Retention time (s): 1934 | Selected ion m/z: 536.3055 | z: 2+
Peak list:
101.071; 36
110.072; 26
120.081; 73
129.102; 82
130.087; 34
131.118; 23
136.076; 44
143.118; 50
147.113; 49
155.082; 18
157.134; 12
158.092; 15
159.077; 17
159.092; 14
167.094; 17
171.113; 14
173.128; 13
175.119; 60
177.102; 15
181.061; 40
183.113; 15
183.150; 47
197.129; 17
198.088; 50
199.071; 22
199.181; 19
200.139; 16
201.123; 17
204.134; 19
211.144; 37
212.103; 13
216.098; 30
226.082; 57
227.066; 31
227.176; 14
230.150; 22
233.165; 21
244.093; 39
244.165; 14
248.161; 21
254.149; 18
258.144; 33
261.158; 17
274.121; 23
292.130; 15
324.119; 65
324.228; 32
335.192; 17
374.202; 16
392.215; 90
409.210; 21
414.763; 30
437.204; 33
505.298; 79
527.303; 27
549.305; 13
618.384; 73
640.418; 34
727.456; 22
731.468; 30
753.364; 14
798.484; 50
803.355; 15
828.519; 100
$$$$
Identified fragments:
y1: 147.113
y2: 248.161
y3: 335.192
y4: 392.215
y5: 505.298
y6: 618.384
y7: 731.468
y8: 828.519
y8^2: 414.763
b2: 244.093
y1-H2O: 129.102
y1-NH3: 130.087
y2-H2O: 230.150
y4-H2O: 374.202
b2-H2O: 226.082
b2-NH3: 227.066
b3-NH3: 324.119
b4-NH3: 437.204
b5-H2O: 549.305
a1: 101.071
a2: 216.098
parent-H2O^2: 527.303
int. IG-CO: 143.118
int. IG: 171.113
int. PL-CO: 183.150
int. LL-CO: 199.181
int. PL: 211.144
int. LL: 227.176
int. IGS: 258.144
int. PLL: 324.228
Call: QDPLLIGSTK
Estimated probability: 99%
Mass error: -0.7 ppm
Backbone bonds with an ion: 8 of 9
Source protein: Fatty acid synthase (FASN, F7DDN1)
Species: Equus caballus
Precursor neutral mass: 1070.596 Da
Order taken from the database: Q1-D2

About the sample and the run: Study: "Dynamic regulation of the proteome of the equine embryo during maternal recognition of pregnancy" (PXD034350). Taxon: Equus caballus. Recorded for this sample: material: embryo (conceptus). Digestion enzyme: trypsin. Data were collected with HCD fragmentation on Q Exactive HF.